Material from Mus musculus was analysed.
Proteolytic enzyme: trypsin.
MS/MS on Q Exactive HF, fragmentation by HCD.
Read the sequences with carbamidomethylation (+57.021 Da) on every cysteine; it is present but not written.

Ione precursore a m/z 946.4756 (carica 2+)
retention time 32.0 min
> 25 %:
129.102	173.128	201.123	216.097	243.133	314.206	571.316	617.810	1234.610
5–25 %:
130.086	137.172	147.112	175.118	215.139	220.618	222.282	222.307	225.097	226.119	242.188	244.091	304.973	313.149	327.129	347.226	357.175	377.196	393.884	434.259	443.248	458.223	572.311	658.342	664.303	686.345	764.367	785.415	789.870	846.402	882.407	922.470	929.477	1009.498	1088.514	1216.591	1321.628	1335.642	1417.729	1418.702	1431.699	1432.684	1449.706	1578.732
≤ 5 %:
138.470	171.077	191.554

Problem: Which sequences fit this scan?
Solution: SILENTPQSHVDHSSLK
Estimated probability: 0.99

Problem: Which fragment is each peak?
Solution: 1234.610 is y11, 201.123 is b2, 173.128 is a2, 571.316 is y5, 129.102 is y1-H2O, 243.133 is int LE, 617.810 is y11++, 216.097 is int NT, 314.206 is b3, 686.345 is y6, 357.175 is int LEN, 664.303 is int PQSHVD, 434.259 is y4, 922.470 is y8, 1335.642 is y12, 458.223 is int LENT, 1449.706 is y13, 1009.498 is y9, 147.112 is y1, 1216.591 is y11-H2O, 1578.732 is y14, 785.415 is y7, 215.139 is int LE-CO, 658.342 is b6, 313.149 is int NTP, 130.086 is y1-NH3, 347.226 is y3, 764.367 is b14-H2O++, 443.248 is b4, 1432.684 is y13-NH3, 1431.699 is y13-H2O, 226.119 is int PQ, 244.091 is int EN, 1321.628 is b12, 789.870 is y14++, 225.097 is int SH

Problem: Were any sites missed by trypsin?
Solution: No missed cleavages.

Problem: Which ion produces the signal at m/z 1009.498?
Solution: m/z: 1009.498 | Ion: y9 | Description: the last 9 residues (SHVDHSSLK), charge 1+

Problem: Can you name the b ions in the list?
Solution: b2, b3, b4, b6 and b12.